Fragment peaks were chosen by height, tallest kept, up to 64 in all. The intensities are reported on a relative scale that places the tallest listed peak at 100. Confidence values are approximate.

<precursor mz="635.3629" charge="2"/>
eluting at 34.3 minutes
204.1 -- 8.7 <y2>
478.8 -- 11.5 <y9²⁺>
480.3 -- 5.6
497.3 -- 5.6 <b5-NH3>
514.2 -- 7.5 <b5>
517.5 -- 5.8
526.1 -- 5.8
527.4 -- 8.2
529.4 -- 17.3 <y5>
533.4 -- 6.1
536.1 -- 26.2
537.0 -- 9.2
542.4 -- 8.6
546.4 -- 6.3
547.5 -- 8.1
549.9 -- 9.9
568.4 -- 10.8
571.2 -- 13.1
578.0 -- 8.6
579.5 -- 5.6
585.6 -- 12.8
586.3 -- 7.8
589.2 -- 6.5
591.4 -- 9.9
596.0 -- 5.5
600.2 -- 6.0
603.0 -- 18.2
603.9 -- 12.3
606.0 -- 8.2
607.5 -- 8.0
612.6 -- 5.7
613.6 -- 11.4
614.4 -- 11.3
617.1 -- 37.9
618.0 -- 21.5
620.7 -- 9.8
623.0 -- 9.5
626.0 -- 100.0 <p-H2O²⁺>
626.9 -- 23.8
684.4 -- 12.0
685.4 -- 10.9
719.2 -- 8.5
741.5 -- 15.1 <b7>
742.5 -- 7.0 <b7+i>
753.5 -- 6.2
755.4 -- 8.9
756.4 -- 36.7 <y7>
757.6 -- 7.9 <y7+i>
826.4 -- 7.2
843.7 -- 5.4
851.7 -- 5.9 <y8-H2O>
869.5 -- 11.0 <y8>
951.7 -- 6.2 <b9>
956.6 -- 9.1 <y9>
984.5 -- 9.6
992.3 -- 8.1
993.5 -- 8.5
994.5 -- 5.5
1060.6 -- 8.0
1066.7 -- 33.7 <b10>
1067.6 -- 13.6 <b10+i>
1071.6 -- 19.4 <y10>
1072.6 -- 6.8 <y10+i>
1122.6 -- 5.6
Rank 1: VVDSLARPIDGK (confident)
Theoretical neutral mass: 1268.7089 Da | Backbone bonds with an ion: 7 of 11 | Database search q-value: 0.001 | Order taken from the database: A6-R7, P8-I9, G11-K12

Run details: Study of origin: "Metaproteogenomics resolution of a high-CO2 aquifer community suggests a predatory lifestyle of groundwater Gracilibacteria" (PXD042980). The sample: organism: groundwater microbial community; material: filtered groundwater biomass; setting: high-CO2 cold-water geyser groundwater; extract: SDS protein extract, in-gel tryptic digest. Digest: trypsin. Instrument: LTQ Orbitrap Elite; fragmentation: CID. Expect fragment mass errors of up to 0.5 m/z.